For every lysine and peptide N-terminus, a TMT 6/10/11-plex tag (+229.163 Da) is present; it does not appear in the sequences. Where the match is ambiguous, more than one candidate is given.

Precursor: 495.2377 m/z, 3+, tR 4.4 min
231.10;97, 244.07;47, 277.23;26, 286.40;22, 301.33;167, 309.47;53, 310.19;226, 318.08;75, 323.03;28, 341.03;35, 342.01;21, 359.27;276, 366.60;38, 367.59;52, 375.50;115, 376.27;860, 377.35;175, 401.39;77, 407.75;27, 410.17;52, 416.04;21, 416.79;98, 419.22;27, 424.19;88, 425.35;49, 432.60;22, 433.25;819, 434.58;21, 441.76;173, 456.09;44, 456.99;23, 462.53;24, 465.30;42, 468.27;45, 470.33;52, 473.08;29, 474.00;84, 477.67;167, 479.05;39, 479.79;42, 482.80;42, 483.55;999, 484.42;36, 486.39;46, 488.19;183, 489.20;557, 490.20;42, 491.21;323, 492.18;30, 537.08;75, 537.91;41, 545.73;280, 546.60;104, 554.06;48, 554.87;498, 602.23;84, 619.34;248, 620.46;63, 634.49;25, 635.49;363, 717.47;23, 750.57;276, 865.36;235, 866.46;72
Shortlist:
1. EEM[Oxidation]DDQDK	0.99
Modified residues: oxidation on M3
Molecular formula: C54[13C]8H100N12[15N]2O25S
From protein: Thyroid hormone receptor-associated protein 3 (THRAP3, Q9Y2W1)
Order taken from the database: E1-E2
Peak identities:
  376.27 y1
  491.21 y2
  619.34 y3
  310.19 y3^2
  488.19 b2
  635.49 b3
  750.57 b4
  375.50 b4^2
  865.36 b5
  433.25 b5^2
  554.87 b7^2
  424.19 b5-H2O^2
  545.73 b7-H2O^2
  489.20 parent-H2O^3
  377.35 y1+i
  492.18 y2+i
  620.46 y3+i
  866.46 b5+i

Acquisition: The analysed material came from Homo sapiens. Recorded for this sample: material: nuclear lysate; extract: streptavidin enrichment of biotin-tagged chromatin proteins. The enzyme used for digestion was trypsin. Peptides were fragmented with CID and the spectra were recorded on LTQ Orbitrap. Fragment m/z values are accurate only to about 0.5.